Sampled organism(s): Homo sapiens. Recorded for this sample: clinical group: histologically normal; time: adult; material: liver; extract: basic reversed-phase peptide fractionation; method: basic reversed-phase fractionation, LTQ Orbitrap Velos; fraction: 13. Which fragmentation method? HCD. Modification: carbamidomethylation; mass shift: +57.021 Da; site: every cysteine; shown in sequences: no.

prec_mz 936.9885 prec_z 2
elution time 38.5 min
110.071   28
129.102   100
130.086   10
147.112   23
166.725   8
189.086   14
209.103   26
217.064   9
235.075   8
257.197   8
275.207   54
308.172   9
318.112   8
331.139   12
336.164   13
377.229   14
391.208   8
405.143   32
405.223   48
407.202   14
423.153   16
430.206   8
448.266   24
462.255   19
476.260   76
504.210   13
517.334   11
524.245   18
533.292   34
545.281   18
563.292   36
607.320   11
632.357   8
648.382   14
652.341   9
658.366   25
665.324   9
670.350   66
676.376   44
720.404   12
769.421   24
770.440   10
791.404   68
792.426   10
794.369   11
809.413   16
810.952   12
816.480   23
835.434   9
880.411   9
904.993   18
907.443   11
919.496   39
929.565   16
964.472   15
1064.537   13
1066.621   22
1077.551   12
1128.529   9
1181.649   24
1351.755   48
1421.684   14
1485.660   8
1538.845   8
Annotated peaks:
- y1 +K, 147.112
- y2 +K, 275.207
- y4 +EI, 517.334
- y5 +D, 632.357
- y7 +AL, 816.480
- y8 +L, 929.565
- y9 +H, 1066.621
- y10 +D, 1181.649
- y12 +GI, 1351.755
- y12^2, 676.376
- b2 +ST, 189.086
- b4 +M[Oxidation]S, 423.153
- b11, 1128.529
- y1-H2O, 129.102
- y1-NH3, 130.086
- y2-H2O, 257.197
- b3-H2O, 318.112
- b4-H2O, 405.143
- b5-H2O, 504.210
- b9-CH4SO, 880.411
- b11-CH4SO, 1064.537
- b14-CH4SO, 1421.684
- precursor-CH4SO^2, 904.993
- immonium H, 110.071
Top candidate: STM[Oxidation]SVGIDHLALDEIKK
Confidence: firm
Mods: oxidation on M3 | Monoisotopic mass: 1871.9663 Da | Bond coverage: 12 of 16 | Residues whose order the peaks leave open: S1-T2, M3-S4, G6-I7, E14-I15